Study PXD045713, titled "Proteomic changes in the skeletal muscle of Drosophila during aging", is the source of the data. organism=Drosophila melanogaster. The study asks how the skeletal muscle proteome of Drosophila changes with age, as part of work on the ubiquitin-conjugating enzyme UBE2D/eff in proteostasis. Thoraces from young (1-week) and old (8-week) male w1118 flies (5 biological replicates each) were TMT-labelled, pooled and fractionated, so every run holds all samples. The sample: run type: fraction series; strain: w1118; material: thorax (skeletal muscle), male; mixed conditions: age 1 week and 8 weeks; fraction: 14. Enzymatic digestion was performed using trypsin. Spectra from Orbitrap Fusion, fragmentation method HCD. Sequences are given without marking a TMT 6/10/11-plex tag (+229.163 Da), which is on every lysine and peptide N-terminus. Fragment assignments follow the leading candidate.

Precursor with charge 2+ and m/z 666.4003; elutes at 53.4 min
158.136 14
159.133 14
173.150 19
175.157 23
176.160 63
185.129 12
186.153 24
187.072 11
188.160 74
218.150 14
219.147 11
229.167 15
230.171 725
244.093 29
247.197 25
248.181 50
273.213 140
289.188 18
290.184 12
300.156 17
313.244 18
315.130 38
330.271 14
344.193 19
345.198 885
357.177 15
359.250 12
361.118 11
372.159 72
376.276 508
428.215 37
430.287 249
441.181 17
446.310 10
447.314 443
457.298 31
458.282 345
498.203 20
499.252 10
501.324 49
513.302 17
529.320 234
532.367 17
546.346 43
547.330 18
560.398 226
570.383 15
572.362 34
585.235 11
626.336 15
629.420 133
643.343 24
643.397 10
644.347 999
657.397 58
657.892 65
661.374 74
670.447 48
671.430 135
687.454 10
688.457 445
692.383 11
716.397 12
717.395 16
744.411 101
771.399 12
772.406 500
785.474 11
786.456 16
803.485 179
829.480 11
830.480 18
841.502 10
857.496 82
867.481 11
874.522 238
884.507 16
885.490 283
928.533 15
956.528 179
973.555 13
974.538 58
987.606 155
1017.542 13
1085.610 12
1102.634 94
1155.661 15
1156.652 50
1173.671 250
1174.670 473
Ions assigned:
y1: 376.276
y2: 447.314
y3: 560.398
y4: 688.457
y5: 803.485
y6: 874.522
y7: 987.606
b1: 345.198
b2: 458.282
b3: 529.320
b4: 644.347
b5: 772.406
b6: 885.490
b7: 956.528
y1-NH3: 359.250
y4-H2O: 670.447
y4-NH3: 671.430
y5-H2O: 785.474
y5-NH3: 786.456
y6-NH3: 857.496
b4-H2O: 626.336
b6-H2O: 867.481
a2: 430.287
a3: 501.324
a5: 744.411
a7: 928.533
precursor-H2O++: 657.397
precursor-NH3++: 657.892
internal IA: 185.129
internal AD: 187.072
internal DQ: 244.093
internal IAD: 300.156
internal ADQ: 315.130
internal DQL: 357.177
internal IADQ: 428.215
tag ion: 230.171
Proposed peptide: DIADQLAK (confident)
Theoretical neutral mass: 1330.7862 Da; Matched intensity: 77%; Residues the ladder does not order: none